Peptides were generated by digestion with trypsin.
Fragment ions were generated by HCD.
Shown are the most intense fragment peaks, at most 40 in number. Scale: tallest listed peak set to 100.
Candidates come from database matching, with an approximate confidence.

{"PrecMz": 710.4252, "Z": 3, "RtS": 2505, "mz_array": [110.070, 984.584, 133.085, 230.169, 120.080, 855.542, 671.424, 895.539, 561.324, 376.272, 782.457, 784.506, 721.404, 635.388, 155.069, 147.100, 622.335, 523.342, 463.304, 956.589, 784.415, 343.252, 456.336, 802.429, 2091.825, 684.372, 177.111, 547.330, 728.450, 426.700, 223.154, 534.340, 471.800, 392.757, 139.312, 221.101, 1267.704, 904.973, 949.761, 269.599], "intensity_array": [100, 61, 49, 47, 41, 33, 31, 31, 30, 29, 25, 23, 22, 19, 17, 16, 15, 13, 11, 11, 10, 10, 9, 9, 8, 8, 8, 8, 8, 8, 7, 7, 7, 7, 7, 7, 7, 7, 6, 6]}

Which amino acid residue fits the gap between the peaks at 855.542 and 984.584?
The gap amounts to 129.042; the matching residue is glutamate (E) at residue mass 129.043.

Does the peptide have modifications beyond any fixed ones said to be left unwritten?
Yes, a TMT 6/10/11-plex tag on the N-terminus and a TMT 6/10/11-plex tag on K15.

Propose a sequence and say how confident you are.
{"(+229.16)-LITNLAEHILFTASK(+229.16)": "99%"}

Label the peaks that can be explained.
110.070 = imm. H, 984.584 = b(7), 230.169 = tag ion, 120.080 = imm. F, 855.542 = b(6), 671.424 = b(4), 895.539 = y(6), 561.324 = b(8)++, 376.272 = y(1), 782.457 = y(5), 784.506 = b(5), 721.404 = y(11)-NH3++, 635.388 = y(4), 463.304 = y(2), 956.589 = a(7), 343.252 = b(1), 456.336 = b(2), 534.340 = y(3)

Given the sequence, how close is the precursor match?
The calculated m/z equals 710.4293; accordingly, the error equals -5.8 ppm.

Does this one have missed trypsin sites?
Zero.

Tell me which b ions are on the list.
b1, b2, b4, b5, b6, b7 and b8.